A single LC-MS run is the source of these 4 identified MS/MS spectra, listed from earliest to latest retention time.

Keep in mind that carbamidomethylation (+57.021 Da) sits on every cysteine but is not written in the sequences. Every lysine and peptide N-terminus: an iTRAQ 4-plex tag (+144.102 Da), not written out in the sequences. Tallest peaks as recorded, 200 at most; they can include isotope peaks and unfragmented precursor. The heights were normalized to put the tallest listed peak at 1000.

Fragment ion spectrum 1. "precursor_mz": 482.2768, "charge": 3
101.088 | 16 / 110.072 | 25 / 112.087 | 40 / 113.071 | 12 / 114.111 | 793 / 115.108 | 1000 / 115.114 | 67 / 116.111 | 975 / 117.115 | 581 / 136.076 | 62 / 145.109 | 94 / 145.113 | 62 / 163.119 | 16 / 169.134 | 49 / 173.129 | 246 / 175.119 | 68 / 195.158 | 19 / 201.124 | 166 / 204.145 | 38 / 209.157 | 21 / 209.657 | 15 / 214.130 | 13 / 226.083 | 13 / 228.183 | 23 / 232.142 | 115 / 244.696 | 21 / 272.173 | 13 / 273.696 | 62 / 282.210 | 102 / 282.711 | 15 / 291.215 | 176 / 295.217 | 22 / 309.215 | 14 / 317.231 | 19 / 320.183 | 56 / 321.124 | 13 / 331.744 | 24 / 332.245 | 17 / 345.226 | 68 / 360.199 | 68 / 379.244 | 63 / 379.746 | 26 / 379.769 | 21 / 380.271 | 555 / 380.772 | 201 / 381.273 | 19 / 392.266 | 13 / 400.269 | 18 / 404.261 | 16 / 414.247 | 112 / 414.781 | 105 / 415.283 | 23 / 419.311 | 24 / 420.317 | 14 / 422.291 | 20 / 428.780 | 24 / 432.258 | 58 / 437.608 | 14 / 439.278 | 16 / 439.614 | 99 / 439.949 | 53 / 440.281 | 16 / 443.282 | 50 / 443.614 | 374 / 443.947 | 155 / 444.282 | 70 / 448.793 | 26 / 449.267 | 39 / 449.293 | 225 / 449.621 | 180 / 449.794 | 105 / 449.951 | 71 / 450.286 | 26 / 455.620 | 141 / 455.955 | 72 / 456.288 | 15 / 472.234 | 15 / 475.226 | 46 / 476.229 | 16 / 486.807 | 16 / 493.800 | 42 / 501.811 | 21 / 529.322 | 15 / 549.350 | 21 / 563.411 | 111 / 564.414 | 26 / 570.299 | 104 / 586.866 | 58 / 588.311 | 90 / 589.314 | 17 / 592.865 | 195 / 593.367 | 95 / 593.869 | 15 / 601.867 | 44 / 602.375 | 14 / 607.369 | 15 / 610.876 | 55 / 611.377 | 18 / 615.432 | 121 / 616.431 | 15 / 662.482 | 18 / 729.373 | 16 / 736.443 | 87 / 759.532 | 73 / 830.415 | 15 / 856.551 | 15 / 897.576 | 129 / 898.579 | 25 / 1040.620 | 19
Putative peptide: SLSSS(ph)PVKK, probability 95%
Formula: C52[13C]9H110N14[15N]3O20P
Mass error: +1.5 ppm
Backbone bonds with an ion: 7 of 8
Protein's organism: Mus musculus
Peak identities: 291.215 [y1+], 563.411 [y2+], 282.210 [y2++], 662.482 [y3+], 331.744 [y3++], 759.532 [y4+], 380.271 [y4++], 232.142 [b1+], 345.226 [b2+], 432.258 [b3+], 273.696 [y2-NH3++], 414.781 [y5-H3PO4++], 501.811 [y7-H3PO4++], 414.247 [b3-H2O+], 588.311 [b5-H3PO4+], 204.145 [a1+], 317.231 [a2+], 404.261 [a3+], 449.621 [parent-H3PO4+++], 145.109 [tag ion], 114.111 [tag reporter], 115.108 [tag reporter], 115.114 [tag reporter], 116.111 [tag reporter], 117.115 [tag reporter], 282.711 [y2++ iso1], 332.245 [y3++ iso1], 380.772 [y4++ iso1], 381.273 [y4++ iso2], 415.283 [y5-H3PO4++ iso1], 449.951 [parent-H3PO4+++ iso1], 450.286 [parent-H3PO4+++ iso2], 564.414 [y2+ iso1], 589.314 [b5-H3PO4+ iso1]

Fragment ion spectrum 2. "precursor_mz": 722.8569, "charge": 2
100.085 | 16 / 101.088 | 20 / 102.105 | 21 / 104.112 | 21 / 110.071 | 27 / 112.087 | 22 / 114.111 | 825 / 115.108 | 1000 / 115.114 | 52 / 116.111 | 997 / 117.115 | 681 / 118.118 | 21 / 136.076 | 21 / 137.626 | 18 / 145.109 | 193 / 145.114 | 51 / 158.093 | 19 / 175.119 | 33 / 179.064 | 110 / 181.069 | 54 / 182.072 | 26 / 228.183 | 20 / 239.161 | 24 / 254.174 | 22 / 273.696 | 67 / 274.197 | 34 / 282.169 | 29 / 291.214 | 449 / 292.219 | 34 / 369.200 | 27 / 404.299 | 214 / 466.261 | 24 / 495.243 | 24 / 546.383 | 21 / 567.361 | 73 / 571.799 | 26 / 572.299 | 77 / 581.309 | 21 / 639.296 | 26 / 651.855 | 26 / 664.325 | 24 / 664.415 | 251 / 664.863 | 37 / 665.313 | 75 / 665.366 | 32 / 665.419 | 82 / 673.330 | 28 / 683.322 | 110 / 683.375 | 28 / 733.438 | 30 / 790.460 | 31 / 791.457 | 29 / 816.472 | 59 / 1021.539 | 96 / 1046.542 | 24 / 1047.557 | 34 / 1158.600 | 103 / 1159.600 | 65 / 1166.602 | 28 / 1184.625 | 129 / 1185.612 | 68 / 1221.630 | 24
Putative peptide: HSGSTS(ph)PYLK, probability 90% / HSGS(ph)TSPYLK, probability 5%
Formula: C55[13C]6H98N15[15N]2O21P
Mass error: -0.7 ppm
Backbone bonds with an ion: 6 of 9
Protein's organism: Mus musculus
Peak identities for the leading candidate: 291.214 [y1+], 404.299 [y2+], 567.361 [y3+], 664.415 [y4+], 282.169 [b1+], 369.200 [b2+], 733.438 [y5-H3PO4+], 495.243 [b4-H2O+], 683.322 [b6-H3PO4+], 254.174 [a1+], 110.071 [H immonium], 136.076 [Y immonium], 145.109 [tag ion], 114.111 [tag reporter], 115.108 [tag reporter], 115.114 [tag reporter], 116.111 [tag reporter], 117.115 [tag reporter], 118.118 [tag reporter iso1], 292.219 [y1+ iso1]

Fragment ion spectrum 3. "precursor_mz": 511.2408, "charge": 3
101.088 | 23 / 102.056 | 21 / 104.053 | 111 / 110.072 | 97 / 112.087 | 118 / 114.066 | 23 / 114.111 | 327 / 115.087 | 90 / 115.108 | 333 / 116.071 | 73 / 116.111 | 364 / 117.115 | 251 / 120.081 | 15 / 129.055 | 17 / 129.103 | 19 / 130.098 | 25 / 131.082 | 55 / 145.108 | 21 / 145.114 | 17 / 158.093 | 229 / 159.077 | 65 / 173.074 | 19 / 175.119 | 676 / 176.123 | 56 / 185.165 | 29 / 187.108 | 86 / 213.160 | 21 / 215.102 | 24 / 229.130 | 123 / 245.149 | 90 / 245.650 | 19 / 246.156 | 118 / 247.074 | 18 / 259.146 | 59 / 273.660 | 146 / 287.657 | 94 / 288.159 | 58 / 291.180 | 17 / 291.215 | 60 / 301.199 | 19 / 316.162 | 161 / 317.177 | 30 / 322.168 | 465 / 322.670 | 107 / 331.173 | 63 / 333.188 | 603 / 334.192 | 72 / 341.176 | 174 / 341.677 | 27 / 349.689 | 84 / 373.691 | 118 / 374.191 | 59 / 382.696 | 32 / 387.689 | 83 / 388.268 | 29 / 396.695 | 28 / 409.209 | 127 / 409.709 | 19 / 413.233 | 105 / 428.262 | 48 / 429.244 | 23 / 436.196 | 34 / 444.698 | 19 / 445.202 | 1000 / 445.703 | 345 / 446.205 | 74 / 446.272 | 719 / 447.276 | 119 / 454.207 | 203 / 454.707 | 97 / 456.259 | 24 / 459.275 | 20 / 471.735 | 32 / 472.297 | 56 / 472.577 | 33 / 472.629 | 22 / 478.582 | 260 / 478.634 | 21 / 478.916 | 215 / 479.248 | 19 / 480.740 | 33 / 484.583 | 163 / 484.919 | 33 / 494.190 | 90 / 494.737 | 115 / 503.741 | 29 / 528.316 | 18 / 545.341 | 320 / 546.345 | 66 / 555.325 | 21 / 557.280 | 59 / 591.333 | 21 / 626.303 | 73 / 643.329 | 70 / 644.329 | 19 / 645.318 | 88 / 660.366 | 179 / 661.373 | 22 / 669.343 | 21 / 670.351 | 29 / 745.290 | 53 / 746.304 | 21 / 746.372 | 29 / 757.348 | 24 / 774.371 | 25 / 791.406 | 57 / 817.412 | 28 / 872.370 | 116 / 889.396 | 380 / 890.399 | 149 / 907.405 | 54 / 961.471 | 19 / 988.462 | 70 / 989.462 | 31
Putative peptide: ERSGS(ph)MDVISAR, probability 99%
Formula: C55[13C]3H103N19[15N]O24PS
Mass error: +1.5 ppm
Backbone bonds with an ion: 9 of 11
Protein's organism: Mus musculus
Peak identities: 175.119 [y1+], 246.156 [y2+], 333.188 [y3+], 446.272 [y4+], 545.341 [y5+], 660.366 [y6+], 791.406 [y7+], 259.146 [b3++], 287.657 [b4++], 494.190 [b7++], 158.093 [y1-NH3+], 229.130 [y2-NH3+], 316.162 [y3-NH3+], 428.262 [y4-H2O+], 429.244 [y4-NH3+], 528.316 [y5-NH3+], 557.280 [b4-NH3+], 643.329 [b5-H3PO4+], 322.168 [b5-H3PO4++], 774.371 [b6-H3PO4+], 387.689 [b6-H3PO4++], 889.396 [b7-H3PO4+], 445.202 [b7-H3PO4++], 988.462 [b8-H3PO4+], 494.737 [b8-H3PO4++], 478.582 [parent-H3PO4+++], 131.082 [internal SA-CO], 159.077 [internal SA], 185.165 [internal VI-CO], 187.108 [internal DV-CO], 213.160 [internal VI], 215.102 [internal DV], 247.074 [internal MD], 102.056 [E immonium], 104.053 [M immonium], 112.087 [R-NH3 immonium], 145.108 [tag ion], 114.111 [tag reporter], 115.108 [tag reporter], 116.111 [tag reporter], 117.115 [tag reporter], 176.123 [y1+ iso1], 288.159 [b4++ iso1], 322.670 [b5-H3PO4++ iso1], 334.192 [y3+ iso1], 445.703 [b7-H3PO4++ iso1], 446.205 [b7-H3PO4++ iso2], 447.276 [y4+ iso1], 478.916 [parent-H3PO4+++ iso1], 479.248 [parent-H3PO4+++ iso2], 546.345 [y5+ iso1], 644.329 [b5-H3PO4+ iso1], 661.373 [y6+ iso1], 890.399 [b7-H3PO4+ iso1], 989.462 [b8-H3PO4+ iso1]

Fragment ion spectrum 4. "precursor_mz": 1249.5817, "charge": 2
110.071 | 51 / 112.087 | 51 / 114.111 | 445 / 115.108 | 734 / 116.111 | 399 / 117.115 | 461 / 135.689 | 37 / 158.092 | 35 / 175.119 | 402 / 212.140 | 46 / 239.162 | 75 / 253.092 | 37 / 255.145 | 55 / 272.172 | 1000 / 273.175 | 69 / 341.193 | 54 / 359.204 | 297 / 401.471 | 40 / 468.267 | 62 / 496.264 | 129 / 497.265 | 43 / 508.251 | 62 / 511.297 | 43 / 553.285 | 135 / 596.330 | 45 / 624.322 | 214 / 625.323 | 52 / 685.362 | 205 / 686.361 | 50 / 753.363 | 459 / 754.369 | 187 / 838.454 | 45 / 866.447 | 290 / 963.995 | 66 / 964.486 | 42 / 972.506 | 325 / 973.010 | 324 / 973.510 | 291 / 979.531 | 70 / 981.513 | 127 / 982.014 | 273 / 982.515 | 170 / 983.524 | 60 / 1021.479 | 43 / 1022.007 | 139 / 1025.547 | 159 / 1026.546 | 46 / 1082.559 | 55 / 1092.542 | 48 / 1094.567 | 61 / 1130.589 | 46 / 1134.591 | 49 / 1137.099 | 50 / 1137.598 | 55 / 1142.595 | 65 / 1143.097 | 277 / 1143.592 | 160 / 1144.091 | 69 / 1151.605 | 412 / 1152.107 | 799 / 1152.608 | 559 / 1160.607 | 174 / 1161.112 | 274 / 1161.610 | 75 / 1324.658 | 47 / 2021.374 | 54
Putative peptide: VDHGAEIITQS(ph)PSRSSVAS(ph)PR, probability 85% / VDHGAEIIT(ph)QSPSRSSVAS(ph)PR, probability 10%
Formula: C95[13C]3H166N31[15N]O40P2
Mass error: +0.1 ppm
Backbone bonds with an ion: 9 of 20
Protein's organism: Mus musculus
Peak identities for the leading candidate: 175.119 [y1+], 272.172 [y2+], 359.204 [b2+], 496.264 [b3+], 553.285 [b4+], 624.322 [b5+], 753.363 [b6+], 866.447 [b7+], 979.531 [b8+], 158.092 [y1-NH3+], 255.145 [y2-NH3+], 511.297 [y5-H3PO4+], 685.362 [y7-H3PO4+], 1025.547 [y10-H3PO4+], 341.193 [b2-H2O+], 981.513 [b18-H3PO4++], 468.267 [a3+], 596.330 [a5+], 838.454 [a7+], 253.092 [internal DH], 110.071 [H immonium], 112.087 [R-NH3 immonium], 114.111 [tag reporter], 115.108 [tag reporter], 116.111 [tag reporter], 117.115 [tag reporter], 273.175 [y2+ iso1], 497.265 [b3+ iso1], 625.323 [b5+ iso1], 686.361 [y7-H3PO4+ iso1], 754.369 [b6+ iso1], 982.014 [b18-H3PO4++ iso1], 982.515 [b18-H3PO4++ iso2], 1026.546 [y10-H3PO4+ iso1]

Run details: The sample was obtained from Mus musculus. Sample conditions: material: primary astrocytes; extract: singly phosphorylated peptides; fraction: 2. Enzymatic digestion was performed using trypsin. Measurements were performed with Q Exactive as the instrument.